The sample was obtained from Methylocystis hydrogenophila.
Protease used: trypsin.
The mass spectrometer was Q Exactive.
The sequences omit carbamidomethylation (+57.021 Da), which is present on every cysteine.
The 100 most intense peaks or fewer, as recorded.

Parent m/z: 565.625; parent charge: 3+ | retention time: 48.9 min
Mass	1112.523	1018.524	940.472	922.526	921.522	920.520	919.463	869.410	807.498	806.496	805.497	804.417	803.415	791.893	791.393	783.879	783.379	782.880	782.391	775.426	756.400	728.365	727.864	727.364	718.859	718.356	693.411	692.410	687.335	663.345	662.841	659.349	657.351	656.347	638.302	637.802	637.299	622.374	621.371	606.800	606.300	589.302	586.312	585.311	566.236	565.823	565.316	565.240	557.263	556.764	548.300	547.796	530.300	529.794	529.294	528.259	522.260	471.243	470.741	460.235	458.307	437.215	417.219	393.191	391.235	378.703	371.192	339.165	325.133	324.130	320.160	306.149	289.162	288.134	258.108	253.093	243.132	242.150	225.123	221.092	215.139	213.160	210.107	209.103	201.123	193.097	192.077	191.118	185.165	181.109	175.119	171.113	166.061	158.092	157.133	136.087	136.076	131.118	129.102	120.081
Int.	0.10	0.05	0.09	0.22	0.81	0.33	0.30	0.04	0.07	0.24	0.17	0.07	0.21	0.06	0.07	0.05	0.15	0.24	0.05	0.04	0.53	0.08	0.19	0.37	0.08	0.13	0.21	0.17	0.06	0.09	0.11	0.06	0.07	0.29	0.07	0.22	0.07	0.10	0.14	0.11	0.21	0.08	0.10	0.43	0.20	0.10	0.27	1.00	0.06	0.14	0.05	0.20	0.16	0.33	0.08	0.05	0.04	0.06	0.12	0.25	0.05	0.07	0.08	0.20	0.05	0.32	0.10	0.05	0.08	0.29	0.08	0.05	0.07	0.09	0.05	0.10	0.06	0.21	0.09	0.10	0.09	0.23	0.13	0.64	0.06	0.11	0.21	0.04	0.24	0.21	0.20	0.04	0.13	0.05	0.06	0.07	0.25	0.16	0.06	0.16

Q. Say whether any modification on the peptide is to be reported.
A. No, none.

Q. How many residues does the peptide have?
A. Residues: 16.

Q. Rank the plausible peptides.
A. IQEIVGDHFAPAQGGR, near certain

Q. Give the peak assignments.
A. F immonium 120.081 | y1-17 158.092 | y1 175.119 | b2-17 225.123 | b2 242.150 | y3 289.162 | y7-17^2+ 320.160 | b3 371.192 | y4 417.219 | y9^2+ 470.741 | y9^2+ M+1 471.243 | y10^2+ 528.259 | y11^2+ 556.764 | y11^2+ M+1 557.263 | y6 585.311 | y6 M+1 586.312 | y12^2+ 606.300 | y12^2+ M+1 606.800 | y7 656.347 | y7 M+1 657.351 | y13^2+ 662.841 | y13^2+ M+1 663.345 | y14-18^2+ 718.356 | y14-18^2+ M+1 718.859 | y14^2+ 727.364 | y14^2+ M+1 727.864 | y14^2+ M+2 728.365 | y15-18^2+ 782.391 | y15-17^2+ 782.880 | y15-17^2+ M+1 783.379 | y15-17^2+ M+2 783.879 | y15^2+ 791.393 | y15^2+ M+1 791.893 | y8 803.415 | y8 M+1 804.417 | y9 940.472 | y11 1112.523

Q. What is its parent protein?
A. GHMP kinase (EHO51_01955, A0A3G8M114, Methylocystis rosea), residues 228 to 243 (other genes whose proteins hold it: 1).